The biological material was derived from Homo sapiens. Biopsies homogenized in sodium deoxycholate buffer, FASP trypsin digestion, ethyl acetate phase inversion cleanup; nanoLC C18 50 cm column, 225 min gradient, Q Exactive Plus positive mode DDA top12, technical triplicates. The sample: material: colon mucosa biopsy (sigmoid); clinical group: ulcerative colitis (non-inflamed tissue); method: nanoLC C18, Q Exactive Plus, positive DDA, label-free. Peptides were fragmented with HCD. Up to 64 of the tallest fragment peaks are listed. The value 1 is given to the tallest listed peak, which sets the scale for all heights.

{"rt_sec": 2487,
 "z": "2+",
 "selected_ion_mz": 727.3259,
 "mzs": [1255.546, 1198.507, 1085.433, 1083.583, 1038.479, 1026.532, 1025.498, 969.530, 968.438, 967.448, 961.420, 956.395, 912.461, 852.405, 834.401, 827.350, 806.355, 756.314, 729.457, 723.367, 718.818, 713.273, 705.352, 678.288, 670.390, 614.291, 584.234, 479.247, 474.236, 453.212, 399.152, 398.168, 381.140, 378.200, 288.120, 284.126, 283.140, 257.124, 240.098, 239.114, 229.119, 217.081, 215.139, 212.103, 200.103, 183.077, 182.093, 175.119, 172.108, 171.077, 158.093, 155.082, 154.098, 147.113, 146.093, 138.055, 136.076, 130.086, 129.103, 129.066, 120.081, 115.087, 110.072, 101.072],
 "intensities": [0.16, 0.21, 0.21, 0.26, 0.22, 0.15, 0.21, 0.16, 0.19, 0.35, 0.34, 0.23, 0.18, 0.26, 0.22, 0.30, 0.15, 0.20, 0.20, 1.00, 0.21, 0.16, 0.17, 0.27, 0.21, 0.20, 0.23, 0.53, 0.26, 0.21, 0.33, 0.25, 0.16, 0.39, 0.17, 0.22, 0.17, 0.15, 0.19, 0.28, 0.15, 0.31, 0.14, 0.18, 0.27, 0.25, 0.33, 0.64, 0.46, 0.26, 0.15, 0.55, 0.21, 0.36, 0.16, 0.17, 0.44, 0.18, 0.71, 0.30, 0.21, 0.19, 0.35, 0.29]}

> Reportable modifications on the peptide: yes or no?
No modification to report.

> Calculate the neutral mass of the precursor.
1452.637 Da, i.e. (m/z − 1.00728) × 2.

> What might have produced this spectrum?
QATDADEPFTGSSK [0.99]

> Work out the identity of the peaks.
101.072 (a1); 120.081 (immonium F); 129.103 (y1-H2O); 130.086 (y1-NH3); 147.113 (y1); 172.108 (a2); 182.093 (b2-H2O); 183.077 (b2-NH3); 200.103 (b2); 217.081 (internal TD); 283.140 (b3-H2O); 284.126 (b3-NH3); 288.120 (internal ATD); 378.200 (y4); 398.168 (b4-H2O); 399.152 (b4-NH3); 479.247 (y5); 584.234 (b6-H2O); 705.352 (y7-H2O); 713.273 (b7-H2O); 718.818 (prec-NH3 2+); 723.367 (y7); 834.401 (y8-H2O); 852.405 (y8); 967.448 (y9); 1038.479 (y10)